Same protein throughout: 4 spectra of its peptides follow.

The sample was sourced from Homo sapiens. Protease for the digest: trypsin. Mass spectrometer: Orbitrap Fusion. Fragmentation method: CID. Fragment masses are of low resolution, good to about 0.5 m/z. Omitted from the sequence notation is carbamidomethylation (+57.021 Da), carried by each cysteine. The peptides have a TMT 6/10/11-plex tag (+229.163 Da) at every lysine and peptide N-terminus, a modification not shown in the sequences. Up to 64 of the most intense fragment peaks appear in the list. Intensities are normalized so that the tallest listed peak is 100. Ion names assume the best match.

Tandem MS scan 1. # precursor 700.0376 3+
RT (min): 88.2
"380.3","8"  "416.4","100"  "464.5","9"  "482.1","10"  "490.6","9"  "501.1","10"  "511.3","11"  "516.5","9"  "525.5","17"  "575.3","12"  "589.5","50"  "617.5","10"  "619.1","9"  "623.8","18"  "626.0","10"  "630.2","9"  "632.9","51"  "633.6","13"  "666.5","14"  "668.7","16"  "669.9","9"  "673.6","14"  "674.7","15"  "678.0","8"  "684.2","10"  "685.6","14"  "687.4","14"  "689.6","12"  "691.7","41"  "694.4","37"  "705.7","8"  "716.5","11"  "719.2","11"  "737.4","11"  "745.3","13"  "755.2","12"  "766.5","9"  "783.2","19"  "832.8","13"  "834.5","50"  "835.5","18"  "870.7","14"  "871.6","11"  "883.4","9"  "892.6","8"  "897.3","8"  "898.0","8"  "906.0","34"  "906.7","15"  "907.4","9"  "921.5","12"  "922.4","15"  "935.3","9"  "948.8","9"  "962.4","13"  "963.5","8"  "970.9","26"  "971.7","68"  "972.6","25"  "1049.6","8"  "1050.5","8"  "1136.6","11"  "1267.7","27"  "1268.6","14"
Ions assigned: 737.4: y6, 834.5: y7, 921.5: y8, 1136.6: y10, 1267.7: y11, 691.7: y12²⁺, 870.7: y13²⁺, 716.5: b2, 416.4: b3²⁺, 589.5: b6²⁺, 632.9: b7²⁺, 832.8: b11²⁺, 906.0: b12²⁺, 525.5: y9²⁺ or b5²⁺, 962.4: b4 or b13²⁺, 1049.6: y9 or b5, 694.4: parent-H2O³⁺, 835.5: y7 iso1, 1268.6: y11 iso1
Proposed sequence: EKDMSQSPTSNFIR (confidence 99%)

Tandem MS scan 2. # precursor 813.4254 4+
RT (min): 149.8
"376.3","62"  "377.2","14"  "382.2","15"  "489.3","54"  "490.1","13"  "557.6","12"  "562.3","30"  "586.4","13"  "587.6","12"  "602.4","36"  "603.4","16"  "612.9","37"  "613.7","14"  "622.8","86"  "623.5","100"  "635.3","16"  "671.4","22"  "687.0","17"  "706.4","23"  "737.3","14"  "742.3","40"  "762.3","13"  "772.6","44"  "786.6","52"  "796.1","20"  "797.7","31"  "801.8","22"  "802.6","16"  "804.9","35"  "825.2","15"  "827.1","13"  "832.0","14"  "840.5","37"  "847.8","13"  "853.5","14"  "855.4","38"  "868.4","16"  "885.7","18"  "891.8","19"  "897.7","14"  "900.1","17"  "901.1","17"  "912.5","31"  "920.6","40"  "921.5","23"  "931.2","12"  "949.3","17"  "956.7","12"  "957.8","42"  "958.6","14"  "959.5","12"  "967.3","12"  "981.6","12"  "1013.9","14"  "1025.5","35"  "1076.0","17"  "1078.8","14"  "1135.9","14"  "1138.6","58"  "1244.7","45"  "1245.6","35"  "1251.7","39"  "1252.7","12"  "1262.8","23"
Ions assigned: 376.3: y1, 562.3: y2, 557.6: y7²⁺, 786.6: y11²⁺, 900.1: y13²⁺, 957.8: y14²⁺, 1078.8: y16²⁺, 1135.9: y17²⁺, 853.5: b5, 981.6: b6, 840.5: b12²⁺
Proposed sequence: FPESYQNELDNLVM(ox)VLSDHVIWK (confidence 99%)

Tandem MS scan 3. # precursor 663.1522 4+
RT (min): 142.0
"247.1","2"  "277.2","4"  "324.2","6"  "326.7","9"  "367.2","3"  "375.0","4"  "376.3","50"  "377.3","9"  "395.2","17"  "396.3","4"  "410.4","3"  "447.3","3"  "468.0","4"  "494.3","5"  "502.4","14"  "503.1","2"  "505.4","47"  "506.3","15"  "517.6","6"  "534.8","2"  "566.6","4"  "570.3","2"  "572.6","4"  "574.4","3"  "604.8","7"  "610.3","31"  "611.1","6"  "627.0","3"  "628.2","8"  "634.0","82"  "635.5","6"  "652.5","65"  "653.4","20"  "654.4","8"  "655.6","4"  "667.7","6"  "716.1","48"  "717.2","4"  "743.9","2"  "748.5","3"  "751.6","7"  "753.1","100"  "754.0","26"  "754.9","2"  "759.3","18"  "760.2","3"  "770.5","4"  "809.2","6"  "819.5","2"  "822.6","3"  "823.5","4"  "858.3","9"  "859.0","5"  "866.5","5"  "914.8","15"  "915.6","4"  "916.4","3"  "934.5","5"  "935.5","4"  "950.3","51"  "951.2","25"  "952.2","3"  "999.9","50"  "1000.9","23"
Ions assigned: 376.3: y1, 505.4: y2, 652.5: y3, 326.7: y3²⁺, 751.6: y4, 822.6: y5, 809.2: y10²⁺, 748.5: b4, 819.5: b5, 934.5: b6, 753.1: b9²⁺, 858.3: b11²⁺, 914.8: b12²⁺, 950.3: b13²⁺, 999.9: b14²⁺, 494.3: a2, 377.3: y1 iso1, 506.3: y2 iso1, 653.4: y3 iso1
Proposed sequence: YELIADVNKPIIAVFEK (confidence 99%)

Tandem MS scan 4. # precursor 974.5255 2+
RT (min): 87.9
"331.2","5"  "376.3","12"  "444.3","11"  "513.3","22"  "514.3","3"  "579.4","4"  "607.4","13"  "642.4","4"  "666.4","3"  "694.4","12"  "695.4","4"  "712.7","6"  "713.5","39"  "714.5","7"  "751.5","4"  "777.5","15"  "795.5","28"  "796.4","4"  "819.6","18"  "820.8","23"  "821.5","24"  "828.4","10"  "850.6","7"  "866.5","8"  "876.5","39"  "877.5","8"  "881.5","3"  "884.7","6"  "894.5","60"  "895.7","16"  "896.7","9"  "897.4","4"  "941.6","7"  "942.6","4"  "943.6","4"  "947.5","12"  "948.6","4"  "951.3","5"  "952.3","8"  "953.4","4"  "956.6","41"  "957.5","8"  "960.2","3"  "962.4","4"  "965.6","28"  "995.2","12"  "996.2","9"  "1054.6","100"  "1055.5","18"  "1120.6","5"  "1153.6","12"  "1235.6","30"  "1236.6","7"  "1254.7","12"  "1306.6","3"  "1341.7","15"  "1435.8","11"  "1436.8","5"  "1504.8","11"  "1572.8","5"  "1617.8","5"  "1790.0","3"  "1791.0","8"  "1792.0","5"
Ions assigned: 376.3: y1, 513.3: y2, 642.4: y3, 713.5: y4, 828.4: y5, 957.5: y6, 1054.6: y7, 1153.6: y8, 1254.7: y9, 1341.7: y10, 1504.8: y11, 1617.8: y12, 331.2: b1, 444.3: b2, 607.4: b3, 694.4: b4, 795.5: b5, 894.5: b6, 1120.6: b8, 1235.6: b9, 1306.6: b10, 1435.8: b11, 1572.8: b12, 777.5: b5-H2O, 876.5: b6-H2O, 579.4: a3, 666.4: a4, 866.5: a6, 965.6: parent-H2O²⁺, 514.3: y2 iso1, 714.5: y4 iso1, 796.4: b5 iso1, 877.5: b6-H2O iso1, 895.7: b6 iso1, 1055.5: y7 iso1, 1436.8: b11 iso1
Proposed sequence: TLYSTVPEDAEHK (confidence 99%)

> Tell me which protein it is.
Dedicator of cytokinesis protein 10 (DOCK10, Q96BY6).